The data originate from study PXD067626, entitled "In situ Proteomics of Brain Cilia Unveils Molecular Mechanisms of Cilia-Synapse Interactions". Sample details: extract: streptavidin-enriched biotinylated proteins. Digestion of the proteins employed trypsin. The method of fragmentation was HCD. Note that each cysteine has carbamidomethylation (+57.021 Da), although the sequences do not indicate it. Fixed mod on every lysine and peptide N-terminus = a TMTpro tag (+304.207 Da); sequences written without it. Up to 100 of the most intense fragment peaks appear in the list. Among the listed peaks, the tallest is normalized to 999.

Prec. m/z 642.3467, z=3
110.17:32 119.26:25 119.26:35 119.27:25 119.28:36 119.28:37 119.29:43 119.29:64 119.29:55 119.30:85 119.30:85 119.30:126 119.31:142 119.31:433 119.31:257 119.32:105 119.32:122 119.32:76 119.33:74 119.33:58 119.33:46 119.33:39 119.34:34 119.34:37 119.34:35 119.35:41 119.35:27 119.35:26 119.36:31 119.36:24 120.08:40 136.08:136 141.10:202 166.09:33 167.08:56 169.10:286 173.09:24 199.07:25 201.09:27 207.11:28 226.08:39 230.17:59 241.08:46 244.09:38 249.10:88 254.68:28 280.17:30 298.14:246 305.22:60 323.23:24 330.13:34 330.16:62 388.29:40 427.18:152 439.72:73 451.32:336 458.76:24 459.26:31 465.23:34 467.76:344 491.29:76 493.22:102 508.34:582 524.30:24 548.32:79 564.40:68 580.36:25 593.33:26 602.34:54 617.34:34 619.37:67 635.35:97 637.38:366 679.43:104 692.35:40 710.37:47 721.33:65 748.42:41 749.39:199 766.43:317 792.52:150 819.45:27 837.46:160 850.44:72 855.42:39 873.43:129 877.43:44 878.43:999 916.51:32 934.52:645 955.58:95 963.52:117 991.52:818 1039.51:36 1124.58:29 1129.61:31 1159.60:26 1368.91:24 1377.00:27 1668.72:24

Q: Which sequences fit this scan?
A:
- WGSNELPAEEGK (99%)

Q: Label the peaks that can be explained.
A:
y1: 451.32
y2: 508.34
y2²⁺: 254.68
y3: 637.38
y4: 766.43
y5: 837.46
y6: 934.52
y6²⁺: 467.76
y7²⁺: 524.30
b1: 491.29
b2: 548.32
b3: 635.35
b4: 749.39
b5: 878.43
b6: 991.52
b8: 1159.60
y3-H2O: 619.37
y4-H2O: 748.42
y5-H2O: 819.45
y6-H2O: 916.51
y6-H2O²⁺: 458.76
b3-H2O: 617.34
a5: 850.44
a6: 963.52
int(PA-CO): 141.10
int(PA): 169.10
int(AE-CO): 173.09
int(AE): 201.09
int(NE-H2O): 226.08
int(NE): 244.09
int(PAE): 298.14
int(AEE): 330.13
int(PAEE): 427.18
whole tag: 305.22

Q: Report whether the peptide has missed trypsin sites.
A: There are none.

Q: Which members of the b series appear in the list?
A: b1, b2, b3, b4, b5, b6 and b8.

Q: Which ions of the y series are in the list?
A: y1, y2, y3, y4, y5, y6 and y7.

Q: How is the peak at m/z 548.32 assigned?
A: m/z 548.32 is labelled b2, which refers to the first 2 residues (WG), charge 1+.